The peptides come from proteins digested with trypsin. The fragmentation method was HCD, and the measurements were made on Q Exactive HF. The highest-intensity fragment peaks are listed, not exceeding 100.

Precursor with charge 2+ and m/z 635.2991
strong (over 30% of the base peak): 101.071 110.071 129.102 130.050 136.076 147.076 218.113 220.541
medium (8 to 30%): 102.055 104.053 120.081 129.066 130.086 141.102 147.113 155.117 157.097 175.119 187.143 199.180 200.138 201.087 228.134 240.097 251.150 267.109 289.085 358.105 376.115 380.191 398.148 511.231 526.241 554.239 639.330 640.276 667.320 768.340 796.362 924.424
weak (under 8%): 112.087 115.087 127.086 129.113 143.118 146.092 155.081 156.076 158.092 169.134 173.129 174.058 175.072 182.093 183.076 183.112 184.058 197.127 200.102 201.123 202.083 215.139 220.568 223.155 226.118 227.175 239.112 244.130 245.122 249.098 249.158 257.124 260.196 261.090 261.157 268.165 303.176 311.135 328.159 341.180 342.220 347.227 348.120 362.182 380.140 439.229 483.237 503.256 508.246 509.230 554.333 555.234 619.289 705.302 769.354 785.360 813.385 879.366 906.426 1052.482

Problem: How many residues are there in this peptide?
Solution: 11 amino acid residues.

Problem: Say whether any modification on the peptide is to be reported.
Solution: None.

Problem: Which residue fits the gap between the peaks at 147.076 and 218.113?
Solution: Taking the difference yields 71.037, in agreement with alanine (A), residue mass 71.037.

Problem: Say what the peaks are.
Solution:
y1: 147.08
y2: 218.11
b2: 157.10
b5: 554.24
b6: 667.32
b7: 796.36
b8: 924.42
b9: 1052.48
y1-18: 129.07
y1-17: 130.05
y2-18: 200.10
y2-17: 201.09
y3-18: 328.16
a2: 129.10
a5: 526.24
a6: 639.33
internal HL-28: 223.16
internal EH-28: 239.11
internal EH-18: 249.10
internal HL: 251.15
internal QQ: 257.12
internal ME: 261.09
internal EH: 267.11
internal EHL-18: 362.18
internal MEH-18: 380.14
internal EHL: 380.19
internal MEH: 398.15
internal MEHL: 511.23
imm Q: 101.07
imm E: 102.06
imm M: 104.05
imm H: 110.07

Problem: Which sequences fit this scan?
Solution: GVMEHLEQQAQ
Confidence: confident, 99%
Not ruled out: none found

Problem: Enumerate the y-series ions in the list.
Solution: y1 and y2.

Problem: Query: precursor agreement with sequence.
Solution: Theoretical m/z 635.2982; mass error +1.3 ppm.